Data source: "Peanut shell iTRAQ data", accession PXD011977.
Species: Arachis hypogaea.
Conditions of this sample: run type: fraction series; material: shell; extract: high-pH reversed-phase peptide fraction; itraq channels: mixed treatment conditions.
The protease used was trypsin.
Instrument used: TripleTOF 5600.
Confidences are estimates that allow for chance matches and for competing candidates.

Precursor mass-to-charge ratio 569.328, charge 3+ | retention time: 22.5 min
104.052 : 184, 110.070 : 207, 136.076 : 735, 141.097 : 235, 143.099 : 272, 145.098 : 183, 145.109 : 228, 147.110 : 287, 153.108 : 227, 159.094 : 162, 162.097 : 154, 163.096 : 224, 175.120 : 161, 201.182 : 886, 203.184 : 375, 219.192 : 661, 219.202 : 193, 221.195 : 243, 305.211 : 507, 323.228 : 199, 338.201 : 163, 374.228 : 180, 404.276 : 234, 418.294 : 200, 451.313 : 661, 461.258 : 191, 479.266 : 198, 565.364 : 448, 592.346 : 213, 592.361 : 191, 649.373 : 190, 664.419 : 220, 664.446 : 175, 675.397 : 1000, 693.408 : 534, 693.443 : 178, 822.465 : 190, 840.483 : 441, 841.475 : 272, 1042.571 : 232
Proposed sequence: [iTRAQ8plex]-SSLTFMAVNK[iTRAQ8plex]
How sure: 0.99
Intensity explained: 39% | Cleavages seen: 6 of 9 | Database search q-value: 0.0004 | Protein: Methylenetetrahydrofolate reductase (Ahy_A01g003736, A0A445ETR1) | Location: 492-501
Peak labels:
451.313,y(1) +K[iTRAQ8plex]
565.364,y(2) +N
664.419,y(3) +V
592.361,b(3) +[iTRAQ8plex]-SSL
693.408,b(4) +T
840.483,b(5) +F
1042.571,b(7) +MA
461.258,b(2)-H2O
675.397,b(4)-H2O
822.465,b(5)-H2O
104.052,immonium M
305.211,intact tag